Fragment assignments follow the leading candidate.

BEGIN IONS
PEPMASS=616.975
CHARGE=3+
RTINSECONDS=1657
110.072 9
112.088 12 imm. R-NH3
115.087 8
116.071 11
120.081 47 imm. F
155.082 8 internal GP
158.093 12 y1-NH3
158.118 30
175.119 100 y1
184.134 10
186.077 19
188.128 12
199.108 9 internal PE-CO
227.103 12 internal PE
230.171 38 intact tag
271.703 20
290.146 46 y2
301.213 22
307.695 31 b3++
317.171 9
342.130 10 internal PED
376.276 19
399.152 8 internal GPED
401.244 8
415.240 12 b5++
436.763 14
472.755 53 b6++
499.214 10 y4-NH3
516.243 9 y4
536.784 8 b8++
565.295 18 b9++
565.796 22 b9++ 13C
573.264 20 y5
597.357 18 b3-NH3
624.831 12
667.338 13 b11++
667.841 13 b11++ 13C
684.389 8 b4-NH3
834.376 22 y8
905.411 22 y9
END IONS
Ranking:
  [+229.1629]-LRDSQDAGGFGPEDR (99%)
Share of listed intensity explained: 74%
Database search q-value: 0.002
From protein: Plectin (Plec, Q9QXS1)
Taxon: Mus musculus
Observed mass: 1847.903 Da
Specificity: one end was not made by the enzyme

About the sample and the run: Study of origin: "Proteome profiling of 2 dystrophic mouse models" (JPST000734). The origin of the sample is Mus musculus. Proteins were subjected to digestion with trypsin. Peptides were fragmented with HCD and the spectra were recorded on Q Exactive.